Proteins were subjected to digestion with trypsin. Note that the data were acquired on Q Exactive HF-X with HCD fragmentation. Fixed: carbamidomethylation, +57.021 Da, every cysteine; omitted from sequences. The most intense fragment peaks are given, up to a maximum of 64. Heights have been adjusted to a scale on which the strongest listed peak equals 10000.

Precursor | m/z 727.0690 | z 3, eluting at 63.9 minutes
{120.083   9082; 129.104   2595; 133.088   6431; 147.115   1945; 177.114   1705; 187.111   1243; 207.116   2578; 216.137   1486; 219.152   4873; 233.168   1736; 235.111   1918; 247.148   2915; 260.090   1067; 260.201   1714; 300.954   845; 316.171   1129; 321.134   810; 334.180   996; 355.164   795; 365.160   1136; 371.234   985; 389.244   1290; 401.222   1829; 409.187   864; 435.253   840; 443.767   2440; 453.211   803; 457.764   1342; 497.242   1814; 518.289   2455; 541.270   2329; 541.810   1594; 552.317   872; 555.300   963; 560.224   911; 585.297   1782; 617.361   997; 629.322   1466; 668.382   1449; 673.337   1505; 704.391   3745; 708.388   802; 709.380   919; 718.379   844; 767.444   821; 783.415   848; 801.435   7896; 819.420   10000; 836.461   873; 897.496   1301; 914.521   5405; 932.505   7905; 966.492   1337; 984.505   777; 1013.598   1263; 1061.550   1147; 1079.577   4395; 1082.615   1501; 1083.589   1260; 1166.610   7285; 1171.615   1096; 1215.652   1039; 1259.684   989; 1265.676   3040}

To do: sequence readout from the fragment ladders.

From precursor m/z 727.0690 and charge 3+, the neutral mass comes to 2178.185 Da.

y series, read from the C-terminus, beginning at water plus a proton (19.018):
y1 147.115: +128.097 = K
y2 260.201: +113.086 = L/I
y3 389.244: +129.043 = E
y4 518.289: +129.045 = E
y5 617.361: +99.072 = V
y6 704.391: +87.030 = S
y7 819.420: +115.029 = D
y8 932.505: +113.085 = L/I
y9 1079.577: +147.072 = F
y10 1166.610: +87.033 = S
y11 1265.676: +99.066 = V
From the final y ion to the full peptide (MH+): 913.52 = a gap (residues unknown)

b series, read from the N-terminus, beginning at a proton (1.007):
b2 247.148: +246.141 = a gap, perhaps F + V
b3 334.180: +87.032 = S
b? 801.435: +467.255 = a gap (residues unknown)
b? 914.521: +113.086 = L/I
b? 1013.598: +99.077 = V

These singly charged ions give only part of the sequence: (246.141 Da)S(467.255 Da)LVSFLDSVEELK. Any L could be I.

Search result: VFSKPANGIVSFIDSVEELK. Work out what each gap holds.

VF accounts for the 246.141 gap (calc. 246.137).
KPANG accounts for the 467.255 gap (calc. 467.249).
The peptide's calculated mass is 2178.157 Da.

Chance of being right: 99%
Assigned peaks:
- 120.083: F immonium
- 129.104: y1-H2O
- 147.115: y1
- 187.111: int VS
- 207.116: int FS-CO
- 216.137: int SK
- 219.152: a2
- 235.111: int FS
- 247.148: b2
- 260.201: y2
- 316.171: b3-H2O
- 334.180: b3
- 371.234: y3-H2O
- 389.244: y3
- 401.222: b8++
- 457.764: b9++
- 518.289: y4
- 541.810: b11-H2O++
- 617.361: y5
- 704.391: y6
- 801.435: b8
- 819.420: y7
- 897.496: b9-NH3
- 914.521: b9
- 932.505: y8
- 1013.598: b10
- 1079.577: y9
- 1082.615: b11-H2O
- 1083.589: b11-NH3
- 1166.610: y10
- 1265.676: y11